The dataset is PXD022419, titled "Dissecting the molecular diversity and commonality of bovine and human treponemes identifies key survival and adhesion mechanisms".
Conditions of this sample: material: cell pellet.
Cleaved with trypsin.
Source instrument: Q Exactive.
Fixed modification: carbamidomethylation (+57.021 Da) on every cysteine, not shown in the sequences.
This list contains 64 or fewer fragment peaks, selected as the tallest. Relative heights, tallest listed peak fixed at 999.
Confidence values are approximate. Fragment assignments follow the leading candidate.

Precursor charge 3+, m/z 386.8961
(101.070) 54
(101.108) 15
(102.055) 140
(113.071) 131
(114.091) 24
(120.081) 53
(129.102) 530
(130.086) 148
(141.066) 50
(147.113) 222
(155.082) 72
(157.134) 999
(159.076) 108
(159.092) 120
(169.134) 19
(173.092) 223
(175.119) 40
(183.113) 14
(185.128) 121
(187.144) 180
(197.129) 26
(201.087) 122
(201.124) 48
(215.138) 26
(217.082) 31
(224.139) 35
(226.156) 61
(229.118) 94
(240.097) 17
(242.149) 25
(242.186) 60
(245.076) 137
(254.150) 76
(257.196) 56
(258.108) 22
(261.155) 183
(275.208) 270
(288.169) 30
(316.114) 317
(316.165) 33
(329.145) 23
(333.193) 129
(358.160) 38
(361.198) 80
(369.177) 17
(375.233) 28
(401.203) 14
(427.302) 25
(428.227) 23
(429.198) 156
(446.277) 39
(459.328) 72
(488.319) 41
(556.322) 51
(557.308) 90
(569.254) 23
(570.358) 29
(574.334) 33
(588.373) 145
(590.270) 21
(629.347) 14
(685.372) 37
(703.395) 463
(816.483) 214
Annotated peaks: 147.113 y1 +K, 275.208 y2 +K, 459.328 y4 +AI, 588.373 y5 +E, 703.395 y6 +D, 816.483 y7 +L, 185.128 b2 +AI, 242.149 b3 +G, 129.102 y1-H2O, 130.086 y1-NH3, 257.196 y2-H2O, 570.358 y5-H2O, 224.139 b3-H2O, 157.134 a2, 141.066 int GT-H2O, 159.076 int GT, 173.092 int EA-CO, 187.144 int TL-CO, 197.129 int TL-H2O, 201.087 int EA, 201.124 int LD-CO, 215.138 int TL, 217.082 int DE-CO, 229.118 int LD, 242.186 int IK, 245.076 int DE, 316.114 int DEA, 358.160 int LDE, 429.198 int LDEA, 101.108 Imm-K, 102.055 Imm-E
Top candidate: AIGTLDEAIKK (prob. 30%); or AIGTLDEALKK (prob. 30%); or AIGTIDEAIKK (prob. 30%); or AIGTIDEALKK (prob. 10%)